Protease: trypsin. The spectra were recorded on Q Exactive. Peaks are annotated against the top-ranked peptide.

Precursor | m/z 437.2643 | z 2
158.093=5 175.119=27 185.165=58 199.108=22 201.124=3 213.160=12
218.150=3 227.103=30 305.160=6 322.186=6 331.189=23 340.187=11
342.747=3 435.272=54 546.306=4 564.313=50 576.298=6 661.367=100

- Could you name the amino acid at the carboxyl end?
  R, arginine.

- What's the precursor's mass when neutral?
  Neutral mass: 872.514 Da; formula: (m/z − 1.00728) × 2.

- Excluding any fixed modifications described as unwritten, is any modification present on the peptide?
  Modifications to report: none.

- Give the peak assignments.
  158.093 is y1-NH3 | 175.119 is y1 | 185.165 is a2 | 199.108 is internal PE-CO | 213.160 is b2 | 227.103 is internal PE | 305.160 is y2-NH3 | 322.186 is y2 | 331.189 is y5 2+ | 340.187 is internal PEI | 435.272 is y3 | 546.306 is y4-H2O | 564.313 is y4 | 661.367 is y5

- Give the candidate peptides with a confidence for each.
  - IVPEIFR	high, 99%

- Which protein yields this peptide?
  Fucoxanthin chlorophyll a/c light-harvesting protein, major type (Lhcf7, B8BX93, Thalassiosira pseudonana), residues 80 to 86.

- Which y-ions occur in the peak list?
  y1, y2, y3, y4 and y5.

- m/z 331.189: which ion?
  The peak at m/z 331.189 belongs to y5 2+, i.e. the last 5 residues (PEIFR), charge 2+.